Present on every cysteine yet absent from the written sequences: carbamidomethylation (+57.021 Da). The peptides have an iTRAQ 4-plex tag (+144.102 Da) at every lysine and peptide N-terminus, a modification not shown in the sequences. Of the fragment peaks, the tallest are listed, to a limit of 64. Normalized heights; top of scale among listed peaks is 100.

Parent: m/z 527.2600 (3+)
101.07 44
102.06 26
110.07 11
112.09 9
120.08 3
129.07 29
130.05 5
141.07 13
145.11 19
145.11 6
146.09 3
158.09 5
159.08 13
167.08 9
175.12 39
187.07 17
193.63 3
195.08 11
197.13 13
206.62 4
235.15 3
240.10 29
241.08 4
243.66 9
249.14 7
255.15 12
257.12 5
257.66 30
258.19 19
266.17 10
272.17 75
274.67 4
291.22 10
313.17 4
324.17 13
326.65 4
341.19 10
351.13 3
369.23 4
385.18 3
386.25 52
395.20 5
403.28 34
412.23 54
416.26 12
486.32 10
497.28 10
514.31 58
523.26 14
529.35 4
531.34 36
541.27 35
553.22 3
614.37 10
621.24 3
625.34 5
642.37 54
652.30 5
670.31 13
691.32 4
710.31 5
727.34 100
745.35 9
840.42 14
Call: IQQQLGEEAS(ph)PR
Probability correct: 0.99
PTMs: phosphorylation on S10; Intensity explained: 66%; Cleavages seen: 6 of 11; Protein: Rho guanine nucleotide exchange factor 40 (Arhgef40, Q3UPH7); Species: Mus musculus; Order not shown by the fragments: L5-S10
Identified fragments:
101.07  Imm-Q
102.06  Imm-E
112.09  Imm-R-NH3
145.11  whole tag
158.09  y1-NH3
159.08  internal-GE-CO
175.12  y1
187.07  internal-GE
206.62  y4-H3PO4^2+
255.15  y2-NH3
257.12  internal-QQ
258.19  b1
272.17  y2
341.19  y3-H3PO4
369.23  b2-NH3
385.18  internal-QQQ
386.25  b2
412.23  y4-H3PO4
486.32  a3
497.28  b3-NH3
514.31  b3
541.27  y5-H3PO4
614.37  a4
621.24  y5-H2O
625.34  b4-NH3
642.37  b4
670.31  y6-H3PO4
727.34  y7-H3PO4
840.42  y8-H3PO4

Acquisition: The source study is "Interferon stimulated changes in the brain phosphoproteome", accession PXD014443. Organism(s): Mus musculus. Protease: trypsin. Spectrometer: Q Exactive.